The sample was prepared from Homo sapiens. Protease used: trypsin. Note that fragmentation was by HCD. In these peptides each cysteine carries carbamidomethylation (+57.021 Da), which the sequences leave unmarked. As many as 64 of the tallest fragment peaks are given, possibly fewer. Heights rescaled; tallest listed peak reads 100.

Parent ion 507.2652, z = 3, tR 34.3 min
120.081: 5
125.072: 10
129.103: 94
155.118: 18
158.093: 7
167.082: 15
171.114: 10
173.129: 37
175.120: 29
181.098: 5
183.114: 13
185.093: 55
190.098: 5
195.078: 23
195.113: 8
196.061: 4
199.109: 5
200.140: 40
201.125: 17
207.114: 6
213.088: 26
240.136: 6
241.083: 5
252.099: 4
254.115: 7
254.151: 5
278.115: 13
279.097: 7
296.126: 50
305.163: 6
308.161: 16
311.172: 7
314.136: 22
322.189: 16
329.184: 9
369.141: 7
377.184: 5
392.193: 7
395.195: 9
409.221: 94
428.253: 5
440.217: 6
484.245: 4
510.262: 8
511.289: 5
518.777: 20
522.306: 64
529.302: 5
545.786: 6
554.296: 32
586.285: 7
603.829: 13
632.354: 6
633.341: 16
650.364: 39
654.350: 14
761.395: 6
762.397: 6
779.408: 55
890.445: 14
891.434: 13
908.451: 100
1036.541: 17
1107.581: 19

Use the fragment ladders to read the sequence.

Neutral precursor mass: 1518.774 Da, from m/z 507.2652 at charge 3+.

Stepping through the y ions from the C-terminus, beginning from water plus a proton (19.018):
y1 175.120: +156.102 = R
y2 322.189: +147.069 = F
y3 409.221: +87.032 = S
y4 522.306: +113.085 = L/I
y5 650.364: +128.058 = Q
y6 779.408: +129.044 = E
y7 908.451: +129.043 = E
y8 1036.541: +128.090 = K
y9 1107.581: +71.040 = A
From the final y ion to the whole peptide (MH+): 412.20 = an unresolved gap

Beginning at a proton (1.007), read the b ions from the N-terminus:
b2 213.088: +212.081 = a mass that would fit D + P
b3 314.136: +101.048 = T
b5 484.245: +170.109 = a mass that would fit A + V, or G + L/I

Between the cleavages of b 314.136 and y 1107.581, by the precursor mass: 99.07 = V

Putting the steps together: <gap 212.081>TVAKEEQLSFR. This is not a full sequence. Each L may be isoleucine.

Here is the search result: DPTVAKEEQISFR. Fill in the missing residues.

212.081 = DP (calculated 212.080)
Calculated mass 1518.768 Da; observed 1518.774 Da.

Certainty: 99%
Annotated peaks: 120.08 (imm F); 158.09 (y1-NH3); 171.11 (internal-VA); 173.13 (internal-TV-CO); 175.12 (y1); 181.10 (internal-PT-H2O); 183.11 (internal-TV-H2O); 185.09 (a2); 195.08 (b2-H2O); 199.11 (internal-PT); 200.14 (internal-AK); 201.13 (internal-TV); 213.09 (b2); 296.13 (b3-H2O); 305.16 (y2-NH3); 311.17 (internal-AKE-H2O); 314.14 (b3); 322.19 (y2); 329.18 (internal-AKE); 392.19 (y3-NH3); 395.20 (b4-H2O); 409.22 (y3); 428.25 (internal-VAKE); 484.25 (b5); 510.26 (y8-NH3++); 518.78 (y8++); 522.31 (y4); 545.79 (y9-NH3++); 554.30 (y9++); 603.83 (y10++); 632.35 (y5-H2O); 633.34 (y5-NH3); 650.36 (y5); 654.35 (y11++); 761.40 (y6-H2O); 779.41 (y6); 890.45 (y7-H2O); 908.45 (y7); 1036.54 (y8); 1107.58 (y9)